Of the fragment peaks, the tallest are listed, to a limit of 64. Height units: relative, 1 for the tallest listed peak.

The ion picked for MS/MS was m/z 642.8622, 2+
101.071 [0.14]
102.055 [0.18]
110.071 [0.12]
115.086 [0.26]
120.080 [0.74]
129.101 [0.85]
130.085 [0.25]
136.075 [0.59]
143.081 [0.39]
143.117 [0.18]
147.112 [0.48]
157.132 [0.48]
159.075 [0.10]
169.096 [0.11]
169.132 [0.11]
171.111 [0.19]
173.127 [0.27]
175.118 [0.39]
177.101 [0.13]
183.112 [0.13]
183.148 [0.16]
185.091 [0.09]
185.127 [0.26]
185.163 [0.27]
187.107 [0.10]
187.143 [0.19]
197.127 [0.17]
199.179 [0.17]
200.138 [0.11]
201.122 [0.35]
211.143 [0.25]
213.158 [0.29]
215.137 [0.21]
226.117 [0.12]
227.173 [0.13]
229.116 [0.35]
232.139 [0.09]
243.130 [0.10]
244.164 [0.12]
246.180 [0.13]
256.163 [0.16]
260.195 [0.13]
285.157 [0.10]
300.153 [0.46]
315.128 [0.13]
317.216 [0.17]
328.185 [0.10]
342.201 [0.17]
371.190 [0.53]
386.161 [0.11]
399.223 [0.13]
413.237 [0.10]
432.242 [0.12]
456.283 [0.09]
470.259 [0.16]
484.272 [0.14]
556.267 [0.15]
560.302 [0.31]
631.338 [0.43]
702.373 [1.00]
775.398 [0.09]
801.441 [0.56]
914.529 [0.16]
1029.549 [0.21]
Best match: AALDLVAAGADAVK
Probability: 99%
Monoisotopic mass: 1283.7085 Da
Intensity explained: 47%
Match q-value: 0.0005
Neutral mass: 1283.710 Da
Order not shown by the fragments: G9-A10
Peaks accounted for: 115.086 a2 | 129.101 y1-H2O | 130.085 y1-NH3 | 143.081 b2 | 147.112 y1 | 246.180 y2 | 256.163 b3 | 300.153 ALD internal | 315.128 AGAD internal | 317.216 y3 | 328.185 DLV internal | 342.201 LDL internal | 371.190 b4 | 399.223 DLVA internal | 413.237 ALDL internal | 432.242 y4 | 484.272 b5 | 560.302 y6 | 631.338 y7 | 702.373 y8 | 801.441 y9 | 914.529 y10 | 1029.549 y11

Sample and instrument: Digestion: trypsin. Spectra were recorded on Q Exactive Plus using HCD fragmentation.